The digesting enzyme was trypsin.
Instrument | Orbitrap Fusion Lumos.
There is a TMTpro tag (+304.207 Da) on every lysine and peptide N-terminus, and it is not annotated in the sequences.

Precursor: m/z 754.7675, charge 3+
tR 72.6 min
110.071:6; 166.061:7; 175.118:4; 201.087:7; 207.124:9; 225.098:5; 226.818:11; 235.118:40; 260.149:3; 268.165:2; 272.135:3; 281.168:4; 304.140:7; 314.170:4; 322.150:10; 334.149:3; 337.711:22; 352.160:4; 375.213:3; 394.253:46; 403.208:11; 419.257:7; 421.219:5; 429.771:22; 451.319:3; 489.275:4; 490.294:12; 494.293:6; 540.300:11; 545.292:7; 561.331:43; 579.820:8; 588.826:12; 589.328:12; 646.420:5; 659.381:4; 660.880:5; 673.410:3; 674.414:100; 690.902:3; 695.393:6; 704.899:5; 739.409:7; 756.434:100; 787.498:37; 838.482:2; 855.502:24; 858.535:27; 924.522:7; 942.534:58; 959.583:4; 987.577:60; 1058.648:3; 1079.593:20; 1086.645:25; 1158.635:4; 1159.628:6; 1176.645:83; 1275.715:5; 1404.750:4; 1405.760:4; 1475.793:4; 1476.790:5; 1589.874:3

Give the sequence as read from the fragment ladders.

Neutral mass 2261.281 Da (precursor m/z 754.7675, 3+).

Reading from the C-terminal end, the y series starts at water plus a proton (19.018):
y1 175.118: +156.100 = R
y 489.275: +314.157 = tentatively Q + W, order unknown
y 659.381: +170.106 = tentatively A + V, or G + L/I, order unknown
y 756.434: +97.053 = P
y 855.502: +99.068 = V
y 942.534: +87.032 = S
y 1079.593: +137.059 = H
y 1176.645: +97.052 = P
y 1275.715: +99.070 = V
y 1404.750: +129.035 = E
y 1475.793: +71.043 = A
From the final y ion to the full peptide (MH+): 786.49 = a gap that this step does not resolve

The b series goes from the N-terminus, and its starting value is a proton (1.007):
b1 419.257: +418.250 = N with the terminal +304.21
b2 490.294: +71.037 = A
b3 561.331: +71.037 = A
b4 674.414: +113.083 = L/I
b5 787.498: +113.084 = L/I
b6 858.535: +71.037 = A
b7 987.577: +129.042 = E
b8 1086.645: +99.068 = V

Reading, N- to C-terminus: NAALLAEVPHSVP<170.106><314.157>R (unresolved stretches are given as masses). Leu and Ile weigh the same, so both are written L.

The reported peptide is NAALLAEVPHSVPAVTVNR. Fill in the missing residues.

170.106: AV, 170.106 by calculation
314.157: TVN, 314.159 by calculation
The peptide's calculated mass is 2261.282 Da.

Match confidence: 99%
Fragment matches:
b4: 674.414
y7: 756.434
y11: 1176.645
b7: 987.577
y9: 942.534
b3: 561.331
int. PH: 235.118
b5: 787.498
b6: 858.535
b8: 1086.645
y8: 855.502
y10: 1079.593
b2: 490.294
y11(2+)+i: 589.328
y11(2+): 588.826
y10(2+): 540.300
int. PHS: 322.150
int. PH-CO: 207.124
y11-H2O(2+): 579.820
int. AE: 201.087
int. PHS-H2O: 304.140
y7-NH3: 739.409
b1: 419.257
y9-H2O: 924.522
b11-H2O(2+): 695.393
imm. H: 110.071
y11-NH3: 1159.628
int. VPHS: 421.219
y14+i: 1476.790
b10(2+): 660.880
a4: 646.420
y12: 1275.715
int. HS: 225.098
y14: 1475.793
y1: 175.118
a7: 959.583
y11-H2O: 1158.635
int. LAE: 314.170
y13+i: 1405.760
y4: 489.275
y13: 1404.750
y6: 659.381
y2-NH3: 272.135
a8: 1058.648
int. VPA: 268.165
y8-NH3: 838.482